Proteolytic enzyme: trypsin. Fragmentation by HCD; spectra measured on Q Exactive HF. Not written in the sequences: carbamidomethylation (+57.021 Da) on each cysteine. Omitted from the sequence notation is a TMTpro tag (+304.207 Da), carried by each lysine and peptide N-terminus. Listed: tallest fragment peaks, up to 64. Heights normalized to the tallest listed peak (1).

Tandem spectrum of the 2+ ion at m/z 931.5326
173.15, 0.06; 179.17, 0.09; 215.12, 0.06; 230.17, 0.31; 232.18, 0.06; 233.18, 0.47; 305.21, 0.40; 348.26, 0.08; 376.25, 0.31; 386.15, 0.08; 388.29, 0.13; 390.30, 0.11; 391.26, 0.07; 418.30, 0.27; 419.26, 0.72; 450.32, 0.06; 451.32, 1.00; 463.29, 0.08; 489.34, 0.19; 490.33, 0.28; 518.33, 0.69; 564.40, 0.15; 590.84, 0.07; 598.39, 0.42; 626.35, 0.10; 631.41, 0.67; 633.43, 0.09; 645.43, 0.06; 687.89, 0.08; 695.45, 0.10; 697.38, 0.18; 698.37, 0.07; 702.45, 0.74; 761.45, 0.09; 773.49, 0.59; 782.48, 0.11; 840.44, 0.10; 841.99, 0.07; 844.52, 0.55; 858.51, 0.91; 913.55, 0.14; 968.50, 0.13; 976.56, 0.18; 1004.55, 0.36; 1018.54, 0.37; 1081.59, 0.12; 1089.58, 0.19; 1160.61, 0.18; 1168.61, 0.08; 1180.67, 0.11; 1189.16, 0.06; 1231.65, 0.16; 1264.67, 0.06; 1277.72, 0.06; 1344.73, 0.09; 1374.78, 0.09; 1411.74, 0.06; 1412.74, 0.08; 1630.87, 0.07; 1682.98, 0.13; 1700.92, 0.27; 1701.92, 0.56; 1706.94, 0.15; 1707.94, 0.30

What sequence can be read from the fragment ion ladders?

The precursor m/z of 931.5326 at charge 2+ translates to a neutral mass of 1861.051 Da.

We read the y series from the C-terminus, starting from water plus a proton (19.018):
y1 451.32: +432.30 = K(+304.21)
y2 598.39: +147.07 = F
y3 761.45: +163.06 = Y
y4 858.51: +97.06 = P
y5 1018.54: +160.03 = C(+57.02)
y6 1089.58: +71.04 = A
y7 1160.61: +71.03 = A
y8 1231.65: +71.04 = A
y9 1344.73: +113.08 = L/I
MH+ - last y ion: 517.33 = perhaps G + R, or N + V, after taking off the terminal +304.21 (order unknown)

Take a proton (1.007) as the start and read the b series from the N-terminus:
b1 419.26: +418.25 = N with the terminal +304.21
b2 518.33: +99.07 = V
b3 631.41: +113.08 = L/I
b4 702.45: +71.04 = A
b5 773.49: +71.04 = A
b6 844.52: +71.03 = A
b7 1004.55: +160.03 = C(+57.02)
b9 1264.67: +260.12 = perhaps L/I + M(+15.99), or P + Y (order unknown)
b10 1411.74: +147.07 = F
Mass difference, last b ion to MH+ minus H2O: 432.31 = K(+304.21)

The peptide matched here is NVLAAACPYFK; its mass is calculated as 1861.042 Da. The steps do not tell L from I, so the letters chosen there are not shown by the ladders.

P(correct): 99%
Assignments: 451.32 (y_1), 858.51 (y_4), 702.45 (b_4), 419.26 (b_1), 518.33 (b_2), 631.41 (b_3), 773.49 (b_5), 844.52 (b_6), 598.39 (y_2), 305.21 (cleaved tag), 1018.54 (y_5), 1004.55 (b_7), 490.33 (a_2), 1089.58 (y_6), 1160.61 (y_7), 976.56 (a_7), 1231.65 (y_8), 761.45 (y_3), 1344.73 (y_9), 1412.74 (b_10 13C), 391.26 (a_1), 1411.74 (b_10), 1264.67 (b_9)